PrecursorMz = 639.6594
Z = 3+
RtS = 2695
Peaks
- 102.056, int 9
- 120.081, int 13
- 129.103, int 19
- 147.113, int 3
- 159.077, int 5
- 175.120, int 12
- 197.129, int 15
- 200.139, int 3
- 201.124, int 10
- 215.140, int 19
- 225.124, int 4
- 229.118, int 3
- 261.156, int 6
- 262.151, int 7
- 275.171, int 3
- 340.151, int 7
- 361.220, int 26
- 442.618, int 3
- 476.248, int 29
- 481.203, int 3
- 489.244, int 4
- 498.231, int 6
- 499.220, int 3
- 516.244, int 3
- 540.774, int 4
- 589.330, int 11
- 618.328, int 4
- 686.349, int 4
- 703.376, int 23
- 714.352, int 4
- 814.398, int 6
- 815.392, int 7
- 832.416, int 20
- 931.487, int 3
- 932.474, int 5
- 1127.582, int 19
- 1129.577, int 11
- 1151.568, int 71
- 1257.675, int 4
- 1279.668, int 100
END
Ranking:
1. ELDIKDNGTVENIDVSR	very strong
Modified residues: none; Theoretical neutral mass: 1915.9487 Da; Error: +4.0 ppm; Intensity explained: 37%; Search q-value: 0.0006; Protein match: Uncharacterized protein (HMPREF9195_01905, A0AA87TEF7); Residues the ladder does not order: E1-T9
Peak annotations:
102.056,a1
175.120,y1
215.140,a2
225.124,b2-H2O
262.151,y2
340.151,b3-H2O
361.220,y3
476.248,y4
589.330,y5
686.349,y6-NH3
703.376,y6
814.398,y7-H2O
815.392,y7-NH3
832.416,y7
931.487,y8

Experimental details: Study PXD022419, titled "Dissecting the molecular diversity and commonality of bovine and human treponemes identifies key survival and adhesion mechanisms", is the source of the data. For digestion, trypsin was used. Note that the instrument was Q Exactive.